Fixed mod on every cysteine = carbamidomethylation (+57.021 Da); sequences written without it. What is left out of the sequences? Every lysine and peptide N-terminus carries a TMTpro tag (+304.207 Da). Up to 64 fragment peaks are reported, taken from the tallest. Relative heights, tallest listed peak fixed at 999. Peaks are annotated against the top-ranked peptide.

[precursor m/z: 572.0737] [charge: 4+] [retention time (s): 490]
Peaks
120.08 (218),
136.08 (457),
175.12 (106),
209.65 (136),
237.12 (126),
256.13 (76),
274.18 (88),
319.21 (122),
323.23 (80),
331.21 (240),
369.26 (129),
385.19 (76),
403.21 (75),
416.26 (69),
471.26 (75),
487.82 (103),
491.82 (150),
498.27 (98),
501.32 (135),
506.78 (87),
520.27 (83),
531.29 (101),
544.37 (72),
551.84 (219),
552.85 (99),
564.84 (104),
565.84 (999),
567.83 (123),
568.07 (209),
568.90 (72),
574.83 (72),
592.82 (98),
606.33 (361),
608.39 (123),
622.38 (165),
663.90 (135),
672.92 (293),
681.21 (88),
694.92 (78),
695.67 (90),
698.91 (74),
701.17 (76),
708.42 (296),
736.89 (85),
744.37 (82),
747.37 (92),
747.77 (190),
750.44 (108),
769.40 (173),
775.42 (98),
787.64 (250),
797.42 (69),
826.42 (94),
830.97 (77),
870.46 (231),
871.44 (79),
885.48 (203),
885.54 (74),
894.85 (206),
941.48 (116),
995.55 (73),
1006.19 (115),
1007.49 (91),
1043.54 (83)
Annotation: y1 175.12, y3 331.21, y5 606.33, y6 769.40, y7 870.46, y8 941.48, b1^2 369.26, b3^2 501.32, b4^2 565.84, b5^2 622.38, b6^2 672.92, b7^2 708.42, b6-H2O^2 663.90, b8-NH3^2 750.44, imm. F 120.08, imm. Y 136.08
ID: KYTEITATYFQGVR (high)
Modified residues: only the fixed ones | Elemental formula: C93[13C]14H167N21[15N]4O29 | Calculated mass: 2284.2713 Da | Share of listed intensity explained: 45% | Cleavages seen: 10 of 13 | Organism: Homo sapiens

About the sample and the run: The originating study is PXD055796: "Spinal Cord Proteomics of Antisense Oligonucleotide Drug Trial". Sampled organism(s): Homo sapiens. Recorded for this sample: run type: fraction series; material: spinal cord tissue; extract: high-pH reversed-phase peptide fraction; fraction: 23. Cleavage enzyme: trypsin. Mass spectrometer Orbitrap Astral, fragmentation HCD.